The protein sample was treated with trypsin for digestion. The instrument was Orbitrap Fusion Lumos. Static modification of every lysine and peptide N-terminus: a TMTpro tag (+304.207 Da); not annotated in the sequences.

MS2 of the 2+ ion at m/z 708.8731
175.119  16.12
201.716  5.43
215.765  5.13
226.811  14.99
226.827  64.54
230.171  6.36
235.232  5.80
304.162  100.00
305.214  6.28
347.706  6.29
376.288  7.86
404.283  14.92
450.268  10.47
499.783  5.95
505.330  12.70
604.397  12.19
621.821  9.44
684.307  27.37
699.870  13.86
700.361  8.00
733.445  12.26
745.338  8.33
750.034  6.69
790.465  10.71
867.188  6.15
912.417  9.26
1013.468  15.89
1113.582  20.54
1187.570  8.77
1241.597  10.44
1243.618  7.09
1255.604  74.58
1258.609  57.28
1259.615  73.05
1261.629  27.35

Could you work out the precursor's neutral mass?
Using (m/z − 1.00728) × 2, the mass is 1415.732 Da.

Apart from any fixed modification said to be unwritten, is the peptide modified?
No, none.

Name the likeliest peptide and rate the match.
#1 VTVEGHADER [secure]

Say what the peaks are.
175.119: y1 | 304.162: y2 | 305.214: tag ion | 376.288: a1 | 404.283: b1 | 499.783: b7++ | 505.330: b2 | 604.397: b3 | 621.821: b9++ | 684.307: y6 | 699.870: precursor-H2O++ | 700.361: precursor-NH3++ | 733.445: b4 | 790.465: b5 | 912.417: y8 | 1013.468: y9 | 1113.582: b8

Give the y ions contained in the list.
y1, y2, y6, y8 and y9.

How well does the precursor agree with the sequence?
Error in ppm: -0.9 (calculated m/z 708.8737).

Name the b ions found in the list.
b1, b2, b3, b4, b5, b7, b8 and b9.

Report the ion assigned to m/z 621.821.
The ion observed at m/z 621.821 is b9++. It represents the first 9 residues (VTVEGHADE), charge 2+.